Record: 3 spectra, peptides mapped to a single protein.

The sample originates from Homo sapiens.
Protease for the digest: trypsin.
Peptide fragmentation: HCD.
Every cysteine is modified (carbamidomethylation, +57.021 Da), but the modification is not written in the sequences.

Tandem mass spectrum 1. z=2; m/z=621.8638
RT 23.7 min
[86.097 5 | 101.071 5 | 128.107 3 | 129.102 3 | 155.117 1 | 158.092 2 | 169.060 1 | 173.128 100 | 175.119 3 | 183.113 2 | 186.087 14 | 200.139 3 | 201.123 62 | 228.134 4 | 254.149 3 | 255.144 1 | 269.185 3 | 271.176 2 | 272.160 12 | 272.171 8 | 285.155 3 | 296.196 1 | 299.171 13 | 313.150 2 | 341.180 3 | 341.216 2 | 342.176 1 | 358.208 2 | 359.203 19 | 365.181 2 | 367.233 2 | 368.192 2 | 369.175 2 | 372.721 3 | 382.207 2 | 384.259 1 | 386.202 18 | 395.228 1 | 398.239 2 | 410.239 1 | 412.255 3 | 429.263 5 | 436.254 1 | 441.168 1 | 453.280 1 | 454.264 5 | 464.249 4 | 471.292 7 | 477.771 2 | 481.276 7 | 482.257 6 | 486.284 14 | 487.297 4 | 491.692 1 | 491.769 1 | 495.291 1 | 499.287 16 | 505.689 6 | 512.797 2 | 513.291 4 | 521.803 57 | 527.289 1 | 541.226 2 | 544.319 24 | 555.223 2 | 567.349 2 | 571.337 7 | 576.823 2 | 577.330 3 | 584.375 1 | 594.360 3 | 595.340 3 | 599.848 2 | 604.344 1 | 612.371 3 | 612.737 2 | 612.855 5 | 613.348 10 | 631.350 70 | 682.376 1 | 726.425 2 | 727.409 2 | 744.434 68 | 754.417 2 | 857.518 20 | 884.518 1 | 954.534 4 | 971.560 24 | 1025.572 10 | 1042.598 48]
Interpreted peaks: 86.097 = Imm-L/I; 158.092 = y1-NH3; 173.128 = a2; 175.119 = y1; 183.113 = b2-H2O; 186.087 = internal-AN; 200.139 = internal-NL-CO; 201.123 = b2; 228.134 = internal-NL; 254.149 = b3-H2O; 255.144 = y2-NH3; 272.160 = b3; 272.171 = y2; 285.155 = internal-VAN; 299.171 = internal-ANL; 341.216 = internal-NLL; 342.176 = y3-NH3; 358.208 = a4; 359.203 = y3; 368.192 = b4-H2O; 369.175 = b4-NH3; 372.721 = y7++; 386.202 = b4; 398.239 = internal-VANL; 412.255 = internal-ANLL; 429.263 = y8++; 471.292 = a5; 481.276 = b5-H2O; 482.257 = b5-NH3; 487.297 = y4; 499.287 = b5; 512.797 = y10-H2O++; 513.291 = y10-NH3++; 521.803 = y10++; 527.289 = y5-NH3; 544.319 = y5; 571.337 = y11++; 584.375 = a6; 594.360 = b6-H2O; 595.340 = b6-NH3; 612.371 = b6; 612.855 = p-H2O++; 613.348 = p-NH3++; 631.350 = y6; 682.376 = b7-NH3; 726.425 = y7-H2O; 727.409 = y7-NH3; 744.434 = y7; 857.518 = y8; 884.518 = b9; 1025.572 = y10-NH3; 1042.598 = y10
What it could be:
1. TVANLLSGKSPR [0.99]

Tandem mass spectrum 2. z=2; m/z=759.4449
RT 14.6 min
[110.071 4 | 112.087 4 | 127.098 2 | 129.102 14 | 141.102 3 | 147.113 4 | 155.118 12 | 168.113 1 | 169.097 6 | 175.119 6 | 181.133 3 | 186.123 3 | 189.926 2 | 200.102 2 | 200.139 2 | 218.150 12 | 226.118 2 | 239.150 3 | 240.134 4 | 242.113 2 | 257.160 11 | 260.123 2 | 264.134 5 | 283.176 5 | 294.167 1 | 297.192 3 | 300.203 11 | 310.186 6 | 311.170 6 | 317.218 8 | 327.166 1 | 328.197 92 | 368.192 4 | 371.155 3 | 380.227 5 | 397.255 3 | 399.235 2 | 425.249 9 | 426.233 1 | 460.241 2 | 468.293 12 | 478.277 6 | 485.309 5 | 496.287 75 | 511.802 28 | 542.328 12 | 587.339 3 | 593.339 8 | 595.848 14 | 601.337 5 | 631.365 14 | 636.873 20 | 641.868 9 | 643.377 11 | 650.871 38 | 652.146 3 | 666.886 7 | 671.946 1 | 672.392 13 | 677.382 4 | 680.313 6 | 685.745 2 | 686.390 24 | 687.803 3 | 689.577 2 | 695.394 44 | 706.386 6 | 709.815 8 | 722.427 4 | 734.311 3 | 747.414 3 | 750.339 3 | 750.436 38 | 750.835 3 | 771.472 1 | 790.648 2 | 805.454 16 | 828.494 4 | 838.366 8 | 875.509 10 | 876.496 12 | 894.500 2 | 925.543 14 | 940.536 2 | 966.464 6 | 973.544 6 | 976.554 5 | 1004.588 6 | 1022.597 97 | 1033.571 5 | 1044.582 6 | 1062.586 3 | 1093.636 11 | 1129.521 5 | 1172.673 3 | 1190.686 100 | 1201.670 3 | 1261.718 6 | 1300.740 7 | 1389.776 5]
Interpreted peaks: 129.102 = y1-H2O; 147.113 = y1; 168.113 = b2-H2O; 169.097 = b2-NH3; 186.123 = b2; 200.102 = internal-GAA; 200.139 = y2-H2O; 218.150 = y2; 226.118 = internal-GPA; 239.150 = b3-H2O; 240.134 = b3-NH3; 257.160 = b3; 283.176 = internal-PGK; 300.203 = a4; 310.186 = b4-H2O; 311.170 = b4-NH3; 317.218 = y3; 327.166 = internal-TGPA; 328.197 = b4; 380.227 = internal-PPGK; 397.255 = a5; 425.249 = b5; 468.293 = a6; 478.277 = b6-H2O; 485.309 = y5; 496.287 = b6; 511.802 = y11++; 542.328 = y6; 587.339 = y13-NH3++; 593.339 = b7; 595.848 = y13++; 601.337 = b14++; 631.365 = y14++; 641.868 = b15-H2O++; 643.377 = y7; 650.871 = b15++; 666.886 = y15++; 677.382 = b16-H2O++; 686.390 = b16++; 695.394 = y16++; 747.414 = b9; 750.436 = p-H2O++; 771.472 = y8; 828.494 = y9; 875.509 = b10; 925.543 = y10; 976.554 = b11; 1004.588 = y11-H2O; 1022.597 = y11; 1033.571 = b12; 1093.636 = y12; 1172.673 = y13-H2O; 1190.686 = y13; 1201.670 = b14; 1261.718 = y14; 1300.740 = b15; 1389.776 = y16
What it could be:
1. KGAAPAPPGKTGPAVAK [0.99]

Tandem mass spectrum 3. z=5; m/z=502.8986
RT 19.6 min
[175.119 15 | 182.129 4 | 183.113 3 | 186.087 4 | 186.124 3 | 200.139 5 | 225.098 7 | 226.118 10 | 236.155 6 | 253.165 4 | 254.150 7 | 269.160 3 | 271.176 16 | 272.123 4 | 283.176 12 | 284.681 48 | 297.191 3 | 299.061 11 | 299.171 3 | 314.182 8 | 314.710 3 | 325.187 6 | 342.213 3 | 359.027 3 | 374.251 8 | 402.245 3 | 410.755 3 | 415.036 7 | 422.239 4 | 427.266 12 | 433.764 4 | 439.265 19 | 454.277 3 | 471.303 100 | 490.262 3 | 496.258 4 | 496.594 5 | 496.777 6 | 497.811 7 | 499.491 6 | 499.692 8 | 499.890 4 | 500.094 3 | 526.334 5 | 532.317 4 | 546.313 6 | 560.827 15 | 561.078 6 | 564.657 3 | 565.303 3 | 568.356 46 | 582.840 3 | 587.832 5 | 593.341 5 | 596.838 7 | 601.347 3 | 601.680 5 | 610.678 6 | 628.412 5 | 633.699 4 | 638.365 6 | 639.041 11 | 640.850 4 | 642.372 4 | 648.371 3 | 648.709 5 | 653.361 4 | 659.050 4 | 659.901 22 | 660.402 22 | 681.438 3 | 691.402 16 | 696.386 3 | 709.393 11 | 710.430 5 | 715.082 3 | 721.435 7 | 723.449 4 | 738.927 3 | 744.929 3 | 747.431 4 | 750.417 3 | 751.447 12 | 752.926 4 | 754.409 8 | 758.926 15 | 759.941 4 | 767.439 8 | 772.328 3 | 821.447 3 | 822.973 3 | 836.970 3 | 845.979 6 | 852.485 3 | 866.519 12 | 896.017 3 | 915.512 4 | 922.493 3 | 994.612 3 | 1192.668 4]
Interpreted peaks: 175.119 = y1; 182.129 = b2-H2O; 183.113 = b2-NH3; 186.087 = internal-GGA; 186.124 = internal-GK; 200.139 = b2; 226.118 = internal-PQ; 236.155 = y4++; 253.165 = b3-H2O; 254.150 = b3-NH3; 271.176 = b3; 272.123 = internal-VGD; 283.176 = internal-PGK; 284.681 = y5++; 297.191 = internal-PAK; 299.171 = internal-GGAL; 314.182 = internal-KGGA; 325.187 = internal-PQV; 342.213 = internal-GKVG; 374.251 = y3; 402.245 = b9-NH3++; 410.755 = b9++; 422.239 = b5-NH3; 433.764 = y9++; 439.265 = b5; 454.277 = y4-NH3; 471.303 = y4; 496.777 = b11++; 497.811 = y10++; 499.491 = p-NH3^5; 499.692 = p-NH3^5 isotope; 499.890 = p-NH3^5 2nd isotope; 500.094 = p-NH3^5 3rd isotope; 546.313 = b12++; 568.356 = y5; 587.832 = b13-H2O++; 593.341 = b7; 596.838 = b13++; 610.678 = b20+++; 648.371 = b21+++; 648.709 = b21+++ isotope; 659.050 = y20+++; 659.901 = y13++; 660.402 = y13++ isotope; 681.438 = y6; 691.402 = y21+++; 709.393 = b15++; 710.430 = y14++; 715.082 = y22+++; 721.435 = b8; 747.431 = y23+++; 750.417 = b16-NH3++; 751.447 = y15-NH3++; 758.926 = b16++; 822.973 = b17++; 836.970 = y17-H2O++; 845.979 = y17++; 866.519 = y9; 915.512 = b20++; 994.612 = y10; 1192.668 = b13
What it could be:
1. KAAPAPGKVGDVTPQVKGGALPPAKR [0.99]

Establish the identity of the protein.
Treacle protein (TCOF1, Q13428).

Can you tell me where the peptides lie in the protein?
TVANLLSGKSPR (147-158), KAAPAPGKVGDVTPQVKGGALPPAKR (237-262), KGAAPAPPGKTGPAVAK (384-400).

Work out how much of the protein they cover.
Sequence coverage is 4% (55 of 1488 residues).